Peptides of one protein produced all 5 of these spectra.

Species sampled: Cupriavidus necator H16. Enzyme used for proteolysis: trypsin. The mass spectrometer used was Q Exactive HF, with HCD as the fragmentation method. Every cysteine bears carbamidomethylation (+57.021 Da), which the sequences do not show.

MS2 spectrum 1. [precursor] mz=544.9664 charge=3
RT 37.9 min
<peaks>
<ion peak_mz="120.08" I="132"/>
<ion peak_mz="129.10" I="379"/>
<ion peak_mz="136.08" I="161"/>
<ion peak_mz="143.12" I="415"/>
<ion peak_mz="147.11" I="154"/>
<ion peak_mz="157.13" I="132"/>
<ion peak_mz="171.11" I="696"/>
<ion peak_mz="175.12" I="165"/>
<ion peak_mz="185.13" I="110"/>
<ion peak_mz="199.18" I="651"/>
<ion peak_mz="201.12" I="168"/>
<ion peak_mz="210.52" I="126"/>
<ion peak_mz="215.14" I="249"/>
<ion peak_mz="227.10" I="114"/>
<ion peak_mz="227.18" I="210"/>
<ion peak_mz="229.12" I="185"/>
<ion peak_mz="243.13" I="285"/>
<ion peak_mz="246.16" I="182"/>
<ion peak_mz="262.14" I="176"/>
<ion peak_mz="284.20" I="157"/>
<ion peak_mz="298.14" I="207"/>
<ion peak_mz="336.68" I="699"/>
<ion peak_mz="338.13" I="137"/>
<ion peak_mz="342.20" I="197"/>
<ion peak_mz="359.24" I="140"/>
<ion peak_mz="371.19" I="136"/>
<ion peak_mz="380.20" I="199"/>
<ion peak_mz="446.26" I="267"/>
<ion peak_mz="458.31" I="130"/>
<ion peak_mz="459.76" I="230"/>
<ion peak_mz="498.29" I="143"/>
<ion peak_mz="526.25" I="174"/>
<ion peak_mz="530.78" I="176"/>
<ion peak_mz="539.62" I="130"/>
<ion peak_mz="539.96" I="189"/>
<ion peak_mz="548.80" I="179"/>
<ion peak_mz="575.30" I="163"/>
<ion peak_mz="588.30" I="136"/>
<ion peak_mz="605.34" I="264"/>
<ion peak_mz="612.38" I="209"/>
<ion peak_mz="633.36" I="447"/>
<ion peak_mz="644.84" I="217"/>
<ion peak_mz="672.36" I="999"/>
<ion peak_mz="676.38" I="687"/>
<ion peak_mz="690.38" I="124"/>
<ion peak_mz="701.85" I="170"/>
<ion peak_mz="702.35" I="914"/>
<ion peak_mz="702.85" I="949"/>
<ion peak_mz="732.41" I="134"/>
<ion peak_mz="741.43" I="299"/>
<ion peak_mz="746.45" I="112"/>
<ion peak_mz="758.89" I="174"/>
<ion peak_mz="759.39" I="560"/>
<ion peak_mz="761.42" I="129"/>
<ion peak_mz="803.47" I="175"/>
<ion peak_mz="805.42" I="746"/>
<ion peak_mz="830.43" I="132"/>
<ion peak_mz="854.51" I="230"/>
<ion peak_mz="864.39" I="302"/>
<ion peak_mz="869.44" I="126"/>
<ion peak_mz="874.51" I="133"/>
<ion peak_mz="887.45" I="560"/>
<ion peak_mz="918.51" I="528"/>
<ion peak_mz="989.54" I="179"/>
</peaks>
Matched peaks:
ion	m/z
y1 +K	147.11
y2 +D	262.14
y4 +AI	446.26
y5 +E	575.30
y6 +P	672.36
y6²⁺	336.68
y7 +S	759.39
y7²⁺	380.20
y8 +A	830.43
y9 +G	887.45
b5	633.36
b6 +I	746.45
b7 +G	803.47
b8 +A	874.51
y1-H2O	129.10
y7-H2O²⁺	371.19
y9-H2O	869.44
y11-NH3²⁺	548.80
int(PEA)	298.14
int(VEL)	342.20
int(PEAID)	526.25
immonium Y	136.08
Sequence: YKVELIGASPEAIDK, probability 99%
Probably co-isolated: VALEAM(ox)VLAR/2 at m/z 544.81, with b2 171.11, y1 175.12, y2 246.16, b3 284.20, y3 359.24, y4 458.31, y5 605.34, y6 676.38, y7 805.42, y8 918.51, y9 989.54

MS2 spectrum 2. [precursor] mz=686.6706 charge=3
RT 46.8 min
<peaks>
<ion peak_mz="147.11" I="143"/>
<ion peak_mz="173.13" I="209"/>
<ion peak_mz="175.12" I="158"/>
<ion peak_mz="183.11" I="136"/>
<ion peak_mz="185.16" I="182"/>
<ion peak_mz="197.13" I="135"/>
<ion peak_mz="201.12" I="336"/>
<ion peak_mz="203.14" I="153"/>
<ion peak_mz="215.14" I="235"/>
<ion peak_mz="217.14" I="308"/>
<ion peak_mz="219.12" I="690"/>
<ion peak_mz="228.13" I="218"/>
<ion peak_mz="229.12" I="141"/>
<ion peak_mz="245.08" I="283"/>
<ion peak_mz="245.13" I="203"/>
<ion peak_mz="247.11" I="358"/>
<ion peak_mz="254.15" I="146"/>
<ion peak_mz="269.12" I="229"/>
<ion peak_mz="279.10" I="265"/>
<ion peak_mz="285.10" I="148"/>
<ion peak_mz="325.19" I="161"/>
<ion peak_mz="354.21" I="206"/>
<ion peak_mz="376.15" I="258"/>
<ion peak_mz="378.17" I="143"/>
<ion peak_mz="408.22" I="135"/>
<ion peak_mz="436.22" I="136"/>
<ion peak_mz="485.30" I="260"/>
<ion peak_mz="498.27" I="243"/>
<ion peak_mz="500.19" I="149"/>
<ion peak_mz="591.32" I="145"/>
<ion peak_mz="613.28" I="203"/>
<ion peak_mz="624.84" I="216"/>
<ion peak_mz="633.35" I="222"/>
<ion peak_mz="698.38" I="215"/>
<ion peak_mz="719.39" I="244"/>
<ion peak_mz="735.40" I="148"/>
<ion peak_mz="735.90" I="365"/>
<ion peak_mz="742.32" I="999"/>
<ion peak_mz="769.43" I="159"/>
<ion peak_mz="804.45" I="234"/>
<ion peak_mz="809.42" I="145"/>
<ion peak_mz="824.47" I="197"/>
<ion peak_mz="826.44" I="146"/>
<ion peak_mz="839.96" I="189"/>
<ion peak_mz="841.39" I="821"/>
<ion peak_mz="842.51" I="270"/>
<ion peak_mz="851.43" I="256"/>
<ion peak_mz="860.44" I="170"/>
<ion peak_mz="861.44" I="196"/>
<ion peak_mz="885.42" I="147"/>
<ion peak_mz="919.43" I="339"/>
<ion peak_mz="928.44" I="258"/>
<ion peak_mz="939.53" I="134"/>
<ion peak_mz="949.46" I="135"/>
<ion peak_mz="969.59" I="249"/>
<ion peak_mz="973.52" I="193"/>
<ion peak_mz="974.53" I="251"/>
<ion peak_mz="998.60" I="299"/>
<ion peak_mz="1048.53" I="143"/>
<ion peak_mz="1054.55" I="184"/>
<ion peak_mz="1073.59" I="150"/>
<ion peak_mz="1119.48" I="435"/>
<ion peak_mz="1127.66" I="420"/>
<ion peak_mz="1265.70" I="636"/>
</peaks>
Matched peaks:
ion	m/z
y2 +LA	203.14
y5 +HAS	498.27
y7 +SL	698.38
y8 +Q	826.44
y9 +L	939.53
y10 +D	1054.55
b2 +HM(ox)	285.10
b4 +QS	500.19
b5 +L	613.28
b6 +E	742.32
b7 +V	841.39
b9 +YD	1119.48
b16²⁺	928.44
y8-NH3	809.42
b16-H2O²⁺	919.43
int(VYD)	378.17
Sequence: HM(ox)QSLEVYDLQSLHASLA, probability 99%

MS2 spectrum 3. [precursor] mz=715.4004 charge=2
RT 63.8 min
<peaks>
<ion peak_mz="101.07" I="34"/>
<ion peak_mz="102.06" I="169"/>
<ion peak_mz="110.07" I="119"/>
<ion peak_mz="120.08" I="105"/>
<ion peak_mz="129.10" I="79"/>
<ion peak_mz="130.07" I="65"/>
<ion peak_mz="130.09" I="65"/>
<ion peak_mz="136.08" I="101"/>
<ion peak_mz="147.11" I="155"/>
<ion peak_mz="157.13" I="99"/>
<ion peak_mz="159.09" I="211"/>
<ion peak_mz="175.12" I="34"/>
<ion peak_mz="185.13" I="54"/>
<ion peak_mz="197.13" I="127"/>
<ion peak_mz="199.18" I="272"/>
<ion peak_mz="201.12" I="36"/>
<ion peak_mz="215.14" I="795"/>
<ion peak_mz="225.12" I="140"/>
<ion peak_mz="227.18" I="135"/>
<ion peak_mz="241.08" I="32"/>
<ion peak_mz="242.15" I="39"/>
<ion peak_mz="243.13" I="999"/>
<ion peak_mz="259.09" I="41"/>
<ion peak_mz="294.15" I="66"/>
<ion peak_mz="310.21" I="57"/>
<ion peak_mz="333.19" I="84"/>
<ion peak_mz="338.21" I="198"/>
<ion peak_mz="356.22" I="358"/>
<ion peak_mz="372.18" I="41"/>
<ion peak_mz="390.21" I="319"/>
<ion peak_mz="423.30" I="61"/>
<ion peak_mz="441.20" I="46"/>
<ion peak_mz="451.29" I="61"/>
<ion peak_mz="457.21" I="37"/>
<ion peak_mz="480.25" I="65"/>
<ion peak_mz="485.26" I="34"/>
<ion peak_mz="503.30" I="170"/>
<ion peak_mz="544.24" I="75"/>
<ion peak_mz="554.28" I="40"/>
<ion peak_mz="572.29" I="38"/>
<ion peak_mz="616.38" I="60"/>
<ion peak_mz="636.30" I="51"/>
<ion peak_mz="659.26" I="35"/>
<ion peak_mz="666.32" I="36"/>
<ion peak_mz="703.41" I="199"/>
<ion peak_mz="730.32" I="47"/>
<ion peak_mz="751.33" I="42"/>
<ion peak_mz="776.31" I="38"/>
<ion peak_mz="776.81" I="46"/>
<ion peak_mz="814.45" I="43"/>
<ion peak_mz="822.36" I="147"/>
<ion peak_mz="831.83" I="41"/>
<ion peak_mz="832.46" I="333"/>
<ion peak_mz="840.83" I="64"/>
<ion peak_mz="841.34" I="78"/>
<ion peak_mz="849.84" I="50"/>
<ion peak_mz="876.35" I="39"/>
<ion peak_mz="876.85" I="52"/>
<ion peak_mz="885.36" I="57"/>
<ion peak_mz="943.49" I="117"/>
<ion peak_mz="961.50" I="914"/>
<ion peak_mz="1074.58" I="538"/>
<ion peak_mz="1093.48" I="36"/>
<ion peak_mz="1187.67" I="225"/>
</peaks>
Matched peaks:
ion	m/z
y1 +K	147.11
y2 +W	333.19
y3 +G	390.21
y4 +L	503.30
y5 +L	616.38
y6 +S	703.41
y7 +E	832.46
y8 +E	961.50
y9 +I	1074.58
y10 +L	1187.67
b2 +EL	243.13
b3 +L	356.22
y1-H2O	129.10
y1-NH3	130.09
y7-H2O	814.45
y8-H2O	943.49
b2-H2O	225.12
b3-H2O	338.21
b4-H2O	451.29
a1	102.06
a2	215.14
int(LL-CO)	199.18
int(SL)	201.12
int(LL)	227.18
int(EE-H2O)	241.08
int(EE)	259.09
int(IEE)	372.18
int(LIEE)	485.26
immonium W	159.09
Sequence: ELLIEESLLGWK, probability 99%

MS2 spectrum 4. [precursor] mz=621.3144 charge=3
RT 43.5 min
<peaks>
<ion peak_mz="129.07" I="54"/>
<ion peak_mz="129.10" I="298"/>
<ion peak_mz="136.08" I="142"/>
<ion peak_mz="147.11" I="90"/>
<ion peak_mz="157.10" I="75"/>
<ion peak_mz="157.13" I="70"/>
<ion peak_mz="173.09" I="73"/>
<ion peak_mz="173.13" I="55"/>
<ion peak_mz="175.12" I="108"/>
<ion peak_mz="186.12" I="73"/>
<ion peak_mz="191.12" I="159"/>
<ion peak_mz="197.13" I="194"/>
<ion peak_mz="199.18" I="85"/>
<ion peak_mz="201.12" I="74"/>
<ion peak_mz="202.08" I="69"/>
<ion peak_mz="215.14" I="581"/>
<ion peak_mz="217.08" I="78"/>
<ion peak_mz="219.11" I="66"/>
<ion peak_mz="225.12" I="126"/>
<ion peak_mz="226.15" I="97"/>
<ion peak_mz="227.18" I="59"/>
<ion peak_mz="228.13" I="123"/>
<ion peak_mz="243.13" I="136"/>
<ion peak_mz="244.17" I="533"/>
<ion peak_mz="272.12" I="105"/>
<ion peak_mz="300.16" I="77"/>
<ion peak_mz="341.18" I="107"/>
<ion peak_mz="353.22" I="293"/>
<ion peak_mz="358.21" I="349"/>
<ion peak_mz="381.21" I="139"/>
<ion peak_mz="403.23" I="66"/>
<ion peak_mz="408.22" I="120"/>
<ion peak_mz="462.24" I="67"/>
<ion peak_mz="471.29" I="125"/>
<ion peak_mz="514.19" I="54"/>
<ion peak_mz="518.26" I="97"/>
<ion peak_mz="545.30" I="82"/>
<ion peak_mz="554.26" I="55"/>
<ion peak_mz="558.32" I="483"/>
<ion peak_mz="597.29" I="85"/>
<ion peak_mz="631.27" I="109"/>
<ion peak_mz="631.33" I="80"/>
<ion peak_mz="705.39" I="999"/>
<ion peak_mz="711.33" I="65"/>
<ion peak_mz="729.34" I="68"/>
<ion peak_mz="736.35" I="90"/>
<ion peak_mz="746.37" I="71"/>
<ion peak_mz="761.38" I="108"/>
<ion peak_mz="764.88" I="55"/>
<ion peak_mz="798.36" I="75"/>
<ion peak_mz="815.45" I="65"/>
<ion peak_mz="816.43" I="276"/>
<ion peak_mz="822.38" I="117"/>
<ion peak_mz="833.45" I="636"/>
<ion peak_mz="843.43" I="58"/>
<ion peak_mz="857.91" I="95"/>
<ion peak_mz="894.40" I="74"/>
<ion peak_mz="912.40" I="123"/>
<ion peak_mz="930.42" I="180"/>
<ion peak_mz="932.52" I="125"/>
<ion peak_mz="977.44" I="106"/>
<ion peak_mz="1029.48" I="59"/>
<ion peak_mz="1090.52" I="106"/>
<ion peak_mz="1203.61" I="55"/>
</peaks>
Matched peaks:
ion	m/z
y1 +K	147.11
y2 +P	244.17
y3 +N	358.21
y4 +I	471.29
y5 +S	558.32
y6 +F	705.39
y7 +Q	833.45
y8 +V	932.52
b2 +EI	243.13
b3 +G	300.16
b8	729.34
b10 +SN	930.42
b11 +V	1029.48
y1-H2O	129.10
y2-H2O	226.15
y3-NH3	341.18
y7-H2O	815.45
y7-NH3	816.43
y7-H2O²⁺	408.22
b2-H2O	225.12
b4-H2O	381.21
b6-H2O	597.29
b8-H2O	711.33
b9-H2O	798.36
b10-H2O	912.40
a2	215.14
int(GV)	157.10
int(SI-CO)	173.13
int(SI)	201.12
int(SN)	202.08
int(DT)	217.08
int(VQ)	228.13
int(GVD)	272.12
int(VQFS)	462.24
Sequence: EIGVDTGGSNVQFSINPK, probability 99%

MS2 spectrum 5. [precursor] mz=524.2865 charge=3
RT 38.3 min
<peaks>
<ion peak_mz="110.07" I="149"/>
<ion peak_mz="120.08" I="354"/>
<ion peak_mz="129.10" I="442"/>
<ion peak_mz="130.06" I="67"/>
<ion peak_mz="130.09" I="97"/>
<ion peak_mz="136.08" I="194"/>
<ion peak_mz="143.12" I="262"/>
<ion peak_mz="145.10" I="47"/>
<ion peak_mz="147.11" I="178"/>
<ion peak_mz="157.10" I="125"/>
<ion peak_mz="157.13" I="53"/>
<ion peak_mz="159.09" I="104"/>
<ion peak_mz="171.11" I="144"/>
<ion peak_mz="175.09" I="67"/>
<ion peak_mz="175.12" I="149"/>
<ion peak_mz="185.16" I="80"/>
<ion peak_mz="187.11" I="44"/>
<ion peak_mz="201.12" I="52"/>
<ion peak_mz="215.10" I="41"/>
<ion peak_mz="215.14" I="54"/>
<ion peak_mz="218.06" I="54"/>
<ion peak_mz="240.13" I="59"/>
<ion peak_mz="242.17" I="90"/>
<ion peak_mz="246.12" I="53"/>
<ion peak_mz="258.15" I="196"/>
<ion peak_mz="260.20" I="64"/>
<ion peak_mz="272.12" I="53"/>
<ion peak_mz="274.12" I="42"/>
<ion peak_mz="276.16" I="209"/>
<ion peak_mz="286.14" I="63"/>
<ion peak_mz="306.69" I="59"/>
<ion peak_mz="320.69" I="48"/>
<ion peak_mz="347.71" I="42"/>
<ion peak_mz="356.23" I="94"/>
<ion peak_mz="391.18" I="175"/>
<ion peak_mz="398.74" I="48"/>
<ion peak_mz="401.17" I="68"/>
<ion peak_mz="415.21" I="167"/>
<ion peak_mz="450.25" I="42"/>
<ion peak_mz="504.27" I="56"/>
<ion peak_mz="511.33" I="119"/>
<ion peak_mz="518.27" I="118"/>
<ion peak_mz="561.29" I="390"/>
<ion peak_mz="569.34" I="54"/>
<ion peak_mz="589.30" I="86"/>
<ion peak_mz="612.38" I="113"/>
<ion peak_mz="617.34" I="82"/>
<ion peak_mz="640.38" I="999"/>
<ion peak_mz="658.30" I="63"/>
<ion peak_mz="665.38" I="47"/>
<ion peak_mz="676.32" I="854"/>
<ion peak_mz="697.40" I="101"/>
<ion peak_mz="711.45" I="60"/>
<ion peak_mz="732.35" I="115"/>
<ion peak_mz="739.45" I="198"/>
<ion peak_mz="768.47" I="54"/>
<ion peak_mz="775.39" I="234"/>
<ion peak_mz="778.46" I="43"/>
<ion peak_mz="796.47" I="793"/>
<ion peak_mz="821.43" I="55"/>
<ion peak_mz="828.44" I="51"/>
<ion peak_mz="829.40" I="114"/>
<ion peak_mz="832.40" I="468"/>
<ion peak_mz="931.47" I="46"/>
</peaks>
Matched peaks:
ion	m/z
y1 +K	147.11
y2 +E	276.16
y3 +D	391.18
y4 +L	504.27
y5 +G	561.29
y6 +D	676.32
y7 +V	775.39
y8 +G	832.40
y9 +V	931.47
b5	511.33
b6 +E	640.38
b6²⁺	320.69
b7 +V	739.45
b8 +G	796.47
b8²⁺	398.74
y1-H2O	129.10
y1-NH3	130.09
y2-H2O	258.15
y6-H2O	658.30
b8-H2O	778.46
a2	157.13
a6	612.38
a7	711.45
a8	768.47
int(GL-CO)	143.12
int(VG)	157.10
int(GL)	171.11
int(VD-CO)	187.11
int(VD)	215.10
int(GVD)	272.12
int(EVG)	286.14
int(DGLD)	401.17
Sequence: ALRGLEVGVDGLDEK, probability 99%

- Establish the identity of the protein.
  Carbamoyl phosphate synthase large chain (carB2, Q0K8Y0).

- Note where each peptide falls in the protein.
  YKVELIGASPEAIDK (111-125), ELLIEESLLGWK (210-221), EIGVDTGGSNVQFSINPK (281-298), ALRGLEVGVDGLDEK (405-419), HMQSLEVYDLQSLHASLA (1065-1082).

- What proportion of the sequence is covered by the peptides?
  Covered: 78 of 1082 residues = 7%.